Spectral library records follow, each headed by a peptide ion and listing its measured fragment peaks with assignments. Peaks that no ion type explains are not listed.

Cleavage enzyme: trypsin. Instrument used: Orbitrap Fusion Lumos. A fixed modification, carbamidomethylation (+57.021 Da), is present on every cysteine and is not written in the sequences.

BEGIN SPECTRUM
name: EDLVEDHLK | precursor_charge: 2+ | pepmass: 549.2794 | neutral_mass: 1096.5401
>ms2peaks
641.327 (int. 1000)[y5]  740.393 (int. 696)[y6]  245.077 (int. 295)[b2]  540.268 (int. 204)[p-H2O^2+]  147.113 (int. 196)[y1]
512.285 (int. 180)[y4]  397.258 (int. 154)[y3]  623.315 (int. 137)[y5-H2O]  260.196 (int. 119)[y2]  227.066 (int. 116)[b2-H2O]
382.136 (int. 105)[EDH internal]  370.700 (int. 89)[y6^2+]  340.150 (int. 85)[b3-H2O]  358.161 (int. 83)[b3]  427.240 (int. 77)[y7^2+]
950.484 (int. 77)[y8-H2O]
END SPECTRUM
Estimated probability: 0.99

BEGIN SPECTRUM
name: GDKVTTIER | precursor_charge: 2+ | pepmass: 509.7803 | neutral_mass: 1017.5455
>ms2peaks
619.347 (int. 1000)[y5]  718.416 (int. 690)[y6]  175.120 (int. 242)[y1]  400.222 (int. 191)[b4]  846.509 (int. 169)[y7]
518.297 (int. 143)[y4]  283.142 (int. 133)[b3-H2O]  382.211 (int. 114)[b4-H2O]  310.178 (int. 66)[y5^2+]  501.266 (int. 47)[b5]
201.125 (int. 43)[VT internal]  601.335 (int. 40)[y5-H2O]  301.151 (int. 37)[b3]  417.246 (int. 36)[y3]  372.225 (int. 33)[a4]
700.401 (int. 32)[y6-H2O]  287.136 (int. 27)[y2-NH3]  415.245 (int. 25)[y7-NH3^2+]  304.164 (int. 21)[y2]
END SPECTRUM
Estimated probability: 0.99